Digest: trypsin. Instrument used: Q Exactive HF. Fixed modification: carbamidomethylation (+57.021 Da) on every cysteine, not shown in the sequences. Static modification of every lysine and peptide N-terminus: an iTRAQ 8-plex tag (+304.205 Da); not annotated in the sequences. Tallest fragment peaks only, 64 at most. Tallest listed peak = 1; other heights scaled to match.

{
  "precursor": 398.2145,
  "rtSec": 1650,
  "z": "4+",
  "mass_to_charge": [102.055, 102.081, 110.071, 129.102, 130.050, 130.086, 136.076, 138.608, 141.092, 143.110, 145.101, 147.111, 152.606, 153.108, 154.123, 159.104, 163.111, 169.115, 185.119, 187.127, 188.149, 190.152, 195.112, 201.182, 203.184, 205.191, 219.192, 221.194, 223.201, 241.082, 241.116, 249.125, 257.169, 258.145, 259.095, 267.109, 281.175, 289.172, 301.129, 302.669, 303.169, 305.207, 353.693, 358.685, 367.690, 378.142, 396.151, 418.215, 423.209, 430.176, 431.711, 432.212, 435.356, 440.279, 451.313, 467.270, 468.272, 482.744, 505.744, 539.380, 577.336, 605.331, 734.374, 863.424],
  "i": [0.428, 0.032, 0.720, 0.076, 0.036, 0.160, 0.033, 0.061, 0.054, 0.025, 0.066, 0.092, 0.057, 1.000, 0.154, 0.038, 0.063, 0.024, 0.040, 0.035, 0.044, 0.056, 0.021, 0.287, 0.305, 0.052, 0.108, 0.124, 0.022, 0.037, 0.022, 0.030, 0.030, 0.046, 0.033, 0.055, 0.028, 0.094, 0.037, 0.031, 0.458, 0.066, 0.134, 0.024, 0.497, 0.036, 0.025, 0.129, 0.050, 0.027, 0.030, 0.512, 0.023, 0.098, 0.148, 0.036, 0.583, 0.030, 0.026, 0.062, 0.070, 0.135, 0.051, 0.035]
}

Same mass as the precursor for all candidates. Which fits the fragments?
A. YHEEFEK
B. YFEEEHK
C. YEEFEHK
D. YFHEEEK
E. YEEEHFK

The peptide is YHEEFEK (A). Matching b and y ions: 9 for A, 2 for B, 2 for C, 3 for D and 2 for E.

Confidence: 95%
Marked peaks: 110.07 [imm(H)] | 468.27 [b1] | 432.21 [b4^2+] | 367.69 [b3^2+] | 303.17 [b2^2+] | 102.06 [imm(E)] | 451.31 [y1] | 605.33 [b2] | 440.28 [a1] | 577.34 [a2] | 267.11 [internal HE] | 734.37 [b3] | 423.21 [b4-18^2+] | 863.42 [b4] | 136.08 [imm(Y)] | 505.74 [b5^2+] | 396.15 [internal HEE] | 358.69 [b3-18^2+]